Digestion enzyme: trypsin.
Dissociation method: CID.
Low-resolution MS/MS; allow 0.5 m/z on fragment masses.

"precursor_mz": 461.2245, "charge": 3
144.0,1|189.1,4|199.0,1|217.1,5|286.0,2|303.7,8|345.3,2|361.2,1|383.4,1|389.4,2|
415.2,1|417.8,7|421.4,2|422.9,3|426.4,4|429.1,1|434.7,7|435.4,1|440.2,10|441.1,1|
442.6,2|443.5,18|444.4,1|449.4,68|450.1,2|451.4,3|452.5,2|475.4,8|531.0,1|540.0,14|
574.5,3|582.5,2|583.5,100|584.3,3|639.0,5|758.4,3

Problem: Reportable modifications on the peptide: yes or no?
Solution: None.

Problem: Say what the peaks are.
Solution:
* 583.5 = y10^2
* 540.0 = y9^2
* 475.4 = y8^2
* 303.7 = y5^2
* 217.1 = b2
* 189.1 = a2
* 574.5 = y10-H2O^2
* 758.4 = b7-H2O
* 286.0 = b3-H2O

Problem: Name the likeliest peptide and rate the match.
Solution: DTSEDLDGKFVR
Certainty: very high, 99%

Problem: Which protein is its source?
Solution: Putative cell wall binding repeat-containing protein (SAMN02745229_04032, A0A1M6G673, Butyrivibrio fibrisolvens), residues 1849 to 1860.

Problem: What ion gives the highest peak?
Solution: Peak at m/z 583.5, assigned y10^2: the last 10 residues (SEDLDGKFVR), charge 2+.